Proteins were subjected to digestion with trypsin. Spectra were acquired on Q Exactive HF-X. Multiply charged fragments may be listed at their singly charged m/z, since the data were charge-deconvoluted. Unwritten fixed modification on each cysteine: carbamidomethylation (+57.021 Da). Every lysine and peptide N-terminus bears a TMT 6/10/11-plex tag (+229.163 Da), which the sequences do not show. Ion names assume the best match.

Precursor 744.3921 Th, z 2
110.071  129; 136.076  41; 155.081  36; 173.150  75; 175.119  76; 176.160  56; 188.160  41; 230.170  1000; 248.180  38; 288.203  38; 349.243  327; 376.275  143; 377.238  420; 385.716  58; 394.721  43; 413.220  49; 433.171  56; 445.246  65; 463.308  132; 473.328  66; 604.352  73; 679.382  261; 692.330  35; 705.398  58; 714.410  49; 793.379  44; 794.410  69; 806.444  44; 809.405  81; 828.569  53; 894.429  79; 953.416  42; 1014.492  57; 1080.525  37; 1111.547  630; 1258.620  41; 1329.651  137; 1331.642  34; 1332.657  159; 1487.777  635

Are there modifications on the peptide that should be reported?
No.

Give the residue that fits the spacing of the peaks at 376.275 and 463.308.
For a gap of 87.033, the match is serine (S), with residue mass 87.032.

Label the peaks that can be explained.
376.275 [y1], 463.308 [y2], 679.382 [y4], 794.410 [y5], 1014.492 [y7], 1111.547 [y8], 377.238 [b1], 809.405 [b5], 349.243 [a1], 1487.777 [prec], 433.171 [internal PGYD], 136.076 [immonium Y], 230.170 [whole tag]

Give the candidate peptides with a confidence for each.
FPGYDSESK
Confidence in the match: 99%
Alternatives: none in contention